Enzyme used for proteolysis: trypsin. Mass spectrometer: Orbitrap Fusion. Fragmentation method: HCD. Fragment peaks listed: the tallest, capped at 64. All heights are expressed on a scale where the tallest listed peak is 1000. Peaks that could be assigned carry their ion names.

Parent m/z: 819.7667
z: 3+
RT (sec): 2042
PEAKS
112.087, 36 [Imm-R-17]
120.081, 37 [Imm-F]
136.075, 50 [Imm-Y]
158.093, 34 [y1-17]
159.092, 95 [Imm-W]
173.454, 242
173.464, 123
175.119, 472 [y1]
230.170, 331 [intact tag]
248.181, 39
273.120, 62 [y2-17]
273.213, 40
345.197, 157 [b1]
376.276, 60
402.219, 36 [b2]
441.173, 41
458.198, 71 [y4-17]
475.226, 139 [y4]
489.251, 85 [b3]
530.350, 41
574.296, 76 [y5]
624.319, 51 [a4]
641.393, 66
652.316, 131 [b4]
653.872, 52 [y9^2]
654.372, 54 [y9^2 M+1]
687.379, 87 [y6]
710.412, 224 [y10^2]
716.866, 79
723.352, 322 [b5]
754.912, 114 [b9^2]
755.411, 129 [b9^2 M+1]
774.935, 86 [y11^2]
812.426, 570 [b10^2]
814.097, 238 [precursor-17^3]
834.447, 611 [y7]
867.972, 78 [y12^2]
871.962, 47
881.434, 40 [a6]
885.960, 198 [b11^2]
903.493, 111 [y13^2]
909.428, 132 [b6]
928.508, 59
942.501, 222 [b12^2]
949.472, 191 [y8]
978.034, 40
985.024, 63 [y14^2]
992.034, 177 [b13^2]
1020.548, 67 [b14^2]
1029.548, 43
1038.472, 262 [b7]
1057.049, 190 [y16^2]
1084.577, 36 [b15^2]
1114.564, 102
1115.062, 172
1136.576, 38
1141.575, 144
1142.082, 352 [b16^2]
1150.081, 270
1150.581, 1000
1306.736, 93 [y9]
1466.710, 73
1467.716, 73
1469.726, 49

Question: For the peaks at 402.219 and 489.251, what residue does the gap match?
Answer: Here the gap is 87.032, a match for serine (S) with its residue mass of 87.032.

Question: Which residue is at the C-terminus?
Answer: That is arginine (R).

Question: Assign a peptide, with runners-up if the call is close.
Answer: [TMT6plex]-DGSYAWEIK[TMT6plex]DFLVGQDR
Estimated probability: 0.99
Next best: none close